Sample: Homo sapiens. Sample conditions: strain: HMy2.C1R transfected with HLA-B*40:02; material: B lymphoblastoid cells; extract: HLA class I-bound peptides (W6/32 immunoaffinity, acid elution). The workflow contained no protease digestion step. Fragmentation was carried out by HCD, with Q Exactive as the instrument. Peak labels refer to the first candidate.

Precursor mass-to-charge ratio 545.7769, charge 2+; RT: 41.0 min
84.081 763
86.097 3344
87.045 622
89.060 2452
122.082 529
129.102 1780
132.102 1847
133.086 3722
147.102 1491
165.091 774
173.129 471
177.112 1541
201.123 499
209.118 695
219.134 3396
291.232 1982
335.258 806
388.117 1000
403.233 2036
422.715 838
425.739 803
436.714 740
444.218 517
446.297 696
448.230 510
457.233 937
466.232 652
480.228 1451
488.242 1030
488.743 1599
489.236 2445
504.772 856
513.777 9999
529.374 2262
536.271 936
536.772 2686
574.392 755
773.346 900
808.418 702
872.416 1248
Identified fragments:
* 84.081 = imm(K-NH3)
* 86.097 = imm(L/I)
* 132.102 = y1
* 201.123 = y2-H2O
* 219.134 = y2
* 388.117 = b3
* 425.739 = y7 2+
* 436.714 = b7 2+
* 446.297 = y4
* 480.228 = b8 2+
* 513.777 = precursor-CH4SO 2+
* 536.772 = precursor-H2O 2+
* 574.392 = y5
* 773.346 = b6
* 808.418 = b7-CH4SO
* 872.416 = b7
Match: (-17.03)-QEM(+15.99)EKKVSL (0.99)
Molecular formula: C46H79N11O17S; Organism: Homo sapiens; Precursor neutral mass: 1089.539 Da; Order taken from the database: Q1-E2